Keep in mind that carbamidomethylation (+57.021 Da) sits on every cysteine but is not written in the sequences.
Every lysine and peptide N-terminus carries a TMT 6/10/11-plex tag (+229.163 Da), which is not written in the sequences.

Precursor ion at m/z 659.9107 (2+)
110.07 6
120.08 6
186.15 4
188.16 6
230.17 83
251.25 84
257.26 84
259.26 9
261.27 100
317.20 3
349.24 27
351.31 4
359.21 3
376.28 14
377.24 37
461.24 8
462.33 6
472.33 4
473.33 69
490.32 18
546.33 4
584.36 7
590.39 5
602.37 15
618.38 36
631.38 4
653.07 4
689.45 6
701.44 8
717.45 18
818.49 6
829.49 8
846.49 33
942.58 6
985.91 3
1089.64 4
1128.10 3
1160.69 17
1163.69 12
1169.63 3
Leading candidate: FLQVEPK
Match confidence: firm, 99%
Competing matches: none
Modifications: only the fixed ones
Monoisotopic mass: 1317.8062 Da
Error: +0.5 ppm
Explained intensity: 52%
Source protein: Electron transfer flavoprotein-ubiquinone oxidoreductase (MGAL_10B050110, A0A8B6G5N5)
Neutral mass: 1317.807 Da
Residues whose order the peaks leave open: none
Peak identities: 230.17 -> tag ion, 473.33 -> y2, 377.24 -> b1, 618.38 -> b3, 846.49 -> b5, 349.24 -> a1, 490.32 -> b2, 717.45 -> b4, 602.37 -> y3, 376.28 -> y1, 829.49 -> y5, 701.44 -> y4, 584.36 -> y3-H2O, 689.45 -> a4, 120.08 -> imm. F, 462.33 -> a2, 818.49 -> a5, 942.58 -> y6, 590.39 -> a3

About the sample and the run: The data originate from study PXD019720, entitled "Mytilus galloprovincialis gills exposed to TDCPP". The material is from Mytilus galloprovincialis. The sample: run type: fraction series; material: gills; mixed conditions: control, solvent control (acetone) and TDCPP 10 µg/L at 7 and 28 days; extract: high pH reversed-phase peptide fraction; fraction: fraction 6. Enzymatic digestion was performed using trypsin. Measured on LTQ Orbitrap Elite.